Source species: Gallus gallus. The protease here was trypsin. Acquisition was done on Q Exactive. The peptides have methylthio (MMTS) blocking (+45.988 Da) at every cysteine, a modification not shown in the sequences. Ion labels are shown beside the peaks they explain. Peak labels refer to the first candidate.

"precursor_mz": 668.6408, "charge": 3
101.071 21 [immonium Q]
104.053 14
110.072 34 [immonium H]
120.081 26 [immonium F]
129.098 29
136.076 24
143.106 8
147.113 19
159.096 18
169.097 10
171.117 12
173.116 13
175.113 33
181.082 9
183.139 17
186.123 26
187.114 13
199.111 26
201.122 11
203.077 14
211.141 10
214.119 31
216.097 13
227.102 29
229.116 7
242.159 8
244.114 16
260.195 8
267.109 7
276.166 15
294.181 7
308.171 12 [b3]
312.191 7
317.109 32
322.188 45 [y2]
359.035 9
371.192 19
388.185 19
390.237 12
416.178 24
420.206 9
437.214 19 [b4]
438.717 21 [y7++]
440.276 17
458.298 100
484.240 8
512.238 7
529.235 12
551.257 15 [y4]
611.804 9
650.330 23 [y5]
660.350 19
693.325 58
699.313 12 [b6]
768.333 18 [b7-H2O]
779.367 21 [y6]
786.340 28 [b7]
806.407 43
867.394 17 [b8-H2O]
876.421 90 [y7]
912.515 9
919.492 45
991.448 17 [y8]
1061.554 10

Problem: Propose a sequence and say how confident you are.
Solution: GLHEFDSVQDPEVNDFR
Conf.: 99%

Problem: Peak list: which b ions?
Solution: b3, b4, b6 and b7.

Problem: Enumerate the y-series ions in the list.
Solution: y2, y4, y5, y6, y7 and y8.

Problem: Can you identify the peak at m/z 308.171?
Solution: The peak at m/z 308.171 comes from b3, that is, the first 3 residues (GLH), charge 1+.

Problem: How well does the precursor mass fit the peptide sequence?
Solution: The calculated m/z is 668.6413, so the error is -0.8 ppm.